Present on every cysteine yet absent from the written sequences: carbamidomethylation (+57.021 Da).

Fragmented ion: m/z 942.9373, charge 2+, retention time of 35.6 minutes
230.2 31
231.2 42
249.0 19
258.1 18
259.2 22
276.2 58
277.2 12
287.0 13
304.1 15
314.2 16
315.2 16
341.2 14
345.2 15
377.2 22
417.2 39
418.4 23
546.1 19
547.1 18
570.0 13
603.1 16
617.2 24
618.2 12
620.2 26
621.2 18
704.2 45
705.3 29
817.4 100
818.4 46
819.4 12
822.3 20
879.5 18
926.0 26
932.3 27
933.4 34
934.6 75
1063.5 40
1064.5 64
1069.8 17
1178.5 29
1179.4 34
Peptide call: KFTQDSDMDLSAEIER
Est. probability: 99%
PTMs: none
Calculated mass: 1883.8571 Da
Mass error: +1.6 ppm
Share of listed intensity explained: 52%
Bond coverage: 12 of 15
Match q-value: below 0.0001
From protein: Acetyl-coenzyme A carboxylase carboxyl transferase subunit alpha (accA, O34847)
Species: Bacillus subtilis
Order not fixed by the main ion series: K1-F2, Q4-D5, E15-R16
Fragment annotation:
230.2 31 ?
231.2 42 ?
249.0 19 ?
258.1 18 b2-H2O
259.2 22 b2-NH3
276.2 58 b2
277.2 12 ?
287.0 13 y2-NH3
304.1 15 y2
314.2 16 ?
315.2 16 ?
341.2 14 ?
345.2 15 ?
377.2 22 b3
417.2 39 y3
418.4 23 ?
546.1 19 y4
547.1 18 ?
570.0 13 ?
603.1 16 b5-NH3
617.2 24 y5
618.2 12 y5 isotope
620.2 26 b5
621.2 18 ?
704.2 45 y6
705.3 29 ?
817.4 100 y7
818.4 46 y7 isotope
819.4 12 ?
822.3 20 b7
879.5 18 ?
926.0 26 ?
932.3 27 y8
933.4 34 ?
934.6 75 ?
1063.5 40 y9
1064.5 64 ?
1069.8 17 ?
1178.5 29 y10
1179.4 34 ?

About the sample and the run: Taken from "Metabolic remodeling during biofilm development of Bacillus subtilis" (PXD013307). Species of origin: Bacillus subtilis subsp. subtilis NCIB 3610 = ATCC 6051 = DSM 10. Digestion enzyme: trypsin. Fragmentation used: HCD. Low-resolution MS/MS; allow 0.5 m/z on fragment masses.